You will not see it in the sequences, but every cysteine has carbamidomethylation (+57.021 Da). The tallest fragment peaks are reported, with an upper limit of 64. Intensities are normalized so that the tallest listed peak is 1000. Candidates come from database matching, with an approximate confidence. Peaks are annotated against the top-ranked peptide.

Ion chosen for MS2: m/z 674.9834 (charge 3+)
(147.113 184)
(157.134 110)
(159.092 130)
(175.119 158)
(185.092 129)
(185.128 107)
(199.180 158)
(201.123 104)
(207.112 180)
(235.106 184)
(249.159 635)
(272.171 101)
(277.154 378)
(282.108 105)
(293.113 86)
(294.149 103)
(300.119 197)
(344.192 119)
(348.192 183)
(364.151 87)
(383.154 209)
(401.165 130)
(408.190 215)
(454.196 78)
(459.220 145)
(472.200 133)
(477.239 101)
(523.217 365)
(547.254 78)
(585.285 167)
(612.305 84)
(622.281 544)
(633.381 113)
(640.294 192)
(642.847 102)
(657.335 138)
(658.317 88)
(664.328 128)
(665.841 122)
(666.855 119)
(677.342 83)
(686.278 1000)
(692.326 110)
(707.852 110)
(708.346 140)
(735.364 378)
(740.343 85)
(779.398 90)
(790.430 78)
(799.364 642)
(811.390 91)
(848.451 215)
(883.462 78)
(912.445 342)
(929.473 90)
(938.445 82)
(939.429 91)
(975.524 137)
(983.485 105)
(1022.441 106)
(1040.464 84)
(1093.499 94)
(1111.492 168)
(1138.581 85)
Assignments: y1 +K = 147.113 | y2 +M[Oxidation] = 294.149 | y3 +N = 408.190 | y4 +D = 523.217 | y5 +Y = 686.278 | y6 +L = 799.364 | y7 +L = 912.445 | y8 +A = 983.485 | y12 2+ = 692.326 | b2 +LY = 277.154 | b3 +A = 348.192 | b5 +YE = 640.294 | b9 = 1040.464 | b10 +A = 1111.492 | y3-CH4SO = 344.192 | y4-CH4SO = 459.220 | y6-CH4SO = 735.364 | y7-CH4SO = 848.451 | b5-H2O = 622.281 | b9-H2O = 1022.441 | a2 = 249.159 | a5 = 612.305 | internal-AL-CO = 157.134 | internal-PS = 185.092 | internal-AL = 185.128 | internal-YA-CO = 207.112 | internal-YA = 235.106 | internal-PSD-H2O = 282.108 | internal-YE = 293.113 | internal-PSD = 300.119 | internal-AYE = 364.151 | internal-PSDT = 401.165 | internal-PSDTA = 472.200 | internal-PSDTAL = 585.285
Peptide: LYAYEPSDTALLYDNM[Oxidation]K [firm]
Modified residues: oxidation on M16 | Chemical formula: C91H135N19O31S | Monoisotopic mass: 2021.9292 Da | Bond coverage: 11 of 16 | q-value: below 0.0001 | Source protein: Anterior gradient protein 2 homolog (Agr2, O88312) | Residues whose order the peaks leave open: L1-Y2, Y4-E5, P6-T9

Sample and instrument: This one is from Mus musculus. Sample conditions: strain: C57BL/6; material: jejunum enterocytes. Digest: trypsin. Fragmented using HCD.